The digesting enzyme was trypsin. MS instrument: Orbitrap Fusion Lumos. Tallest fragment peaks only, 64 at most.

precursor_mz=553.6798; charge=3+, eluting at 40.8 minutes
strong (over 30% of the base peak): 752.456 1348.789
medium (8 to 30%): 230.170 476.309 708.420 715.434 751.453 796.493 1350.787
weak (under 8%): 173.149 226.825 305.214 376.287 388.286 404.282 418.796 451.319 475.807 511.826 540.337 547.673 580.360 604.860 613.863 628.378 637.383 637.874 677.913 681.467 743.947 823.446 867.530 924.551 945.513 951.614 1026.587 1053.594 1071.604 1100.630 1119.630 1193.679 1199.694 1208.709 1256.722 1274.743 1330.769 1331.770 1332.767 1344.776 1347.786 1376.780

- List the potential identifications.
  1. [+304.2071]-VK[+304.2071]DAGEK[+304.2071] (confidence 99%)

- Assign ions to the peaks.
  305.21: whole tag, 376.29: a1, 404.28: b1, 418.80: b2++, 451.32: y1, 476.31: b3++, 511.83: b4++, 540.34: b5++, 547.67: parent-H2O+++, 580.36: y2, 604.86: b6++, 628.38: y6++, 637.38: y3, 708.42: y4, 823.45: y5, 951.61: b3, 1208.71: b6

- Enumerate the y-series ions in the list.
  y1, y2, y3, y4, y5 and y6.

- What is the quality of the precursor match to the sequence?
  With a calculated m/z of 553.6801, the error comes to -0.5 ppm.